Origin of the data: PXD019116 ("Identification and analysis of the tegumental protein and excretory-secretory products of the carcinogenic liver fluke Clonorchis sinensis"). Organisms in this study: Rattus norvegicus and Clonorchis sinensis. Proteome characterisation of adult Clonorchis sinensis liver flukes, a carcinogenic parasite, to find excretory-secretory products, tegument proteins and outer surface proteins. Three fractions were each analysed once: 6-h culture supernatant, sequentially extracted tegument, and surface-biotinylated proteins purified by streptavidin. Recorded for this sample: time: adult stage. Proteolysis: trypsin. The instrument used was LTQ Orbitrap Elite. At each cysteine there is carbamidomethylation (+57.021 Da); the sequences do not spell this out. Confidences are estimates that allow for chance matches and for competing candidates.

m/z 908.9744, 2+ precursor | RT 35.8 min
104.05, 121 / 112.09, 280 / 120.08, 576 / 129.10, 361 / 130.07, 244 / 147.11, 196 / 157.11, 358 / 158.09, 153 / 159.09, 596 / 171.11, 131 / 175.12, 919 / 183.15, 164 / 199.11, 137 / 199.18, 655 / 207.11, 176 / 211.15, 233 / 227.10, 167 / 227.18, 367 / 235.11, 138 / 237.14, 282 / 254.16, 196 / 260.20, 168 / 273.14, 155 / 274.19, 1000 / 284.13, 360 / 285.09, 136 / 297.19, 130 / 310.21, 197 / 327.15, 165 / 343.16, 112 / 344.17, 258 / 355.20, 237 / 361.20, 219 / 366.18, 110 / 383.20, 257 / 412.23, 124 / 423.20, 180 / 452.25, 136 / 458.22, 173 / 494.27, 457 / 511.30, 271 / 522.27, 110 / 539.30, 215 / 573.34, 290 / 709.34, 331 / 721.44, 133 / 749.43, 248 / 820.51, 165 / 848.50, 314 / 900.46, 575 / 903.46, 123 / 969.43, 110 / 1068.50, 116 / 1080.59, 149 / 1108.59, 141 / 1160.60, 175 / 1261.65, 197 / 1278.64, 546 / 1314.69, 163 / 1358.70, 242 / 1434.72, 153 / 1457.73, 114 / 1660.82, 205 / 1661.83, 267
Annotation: 175.12 -> y1+; 361.20 -> y2+; 709.34 -> y5+; 969.43 -> y7+; 1068.50 -> y8+; 1278.64 -> y10+; 1434.72 -> y12+; 1660.82 -> y14+; 254.16 -> b2+; 383.20 -> b3+; 539.30 -> b5+; 749.43 -> b7+; 848.50 -> b8+; 1108.59 -> b10+; 157.11 -> y1-H2O+; 158.09 -> y1-NH3+; 344.17 -> y2-NH3+; 458.22 -> y3-NH3+; 237.14 -> b2-NH3+; 366.18 -> b3-NH3+; 423.20 -> b4-NH3+; 522.27 -> b5-NH3+; 511.30 -> a5+; 721.44 -> a7+; 820.51 -> a8+; 1080.59 -> a10+; 900.46 -> precursor-NH3++; 183.15 -> int. PL-CO; 199.11 -> int. PE-CO; 207.11 -> int. SF-CO; 211.15 -> int. PL; 227.10 -> int. PE; 235.11 -> int. SF; 284.13 -> int. PEG; 310.21 -> int. VPL; 104.05 -> immonium M; 112.09 -> immonium R-NH3; 120.08 -> immonium F; 159.09 -> immonium W; 1661.83 -> y14+ iso1
ID: RPEGVPLVMESFNWR, 0.99
Modified residues: none
Formula: C82H125N23O22S
Theoretical neutral mass: 1815.9090 Da
Precursor error: +13.9 ppm
Order not fixed by the main ion series: G4-V5, P6-L7, M9-E10, S11-N13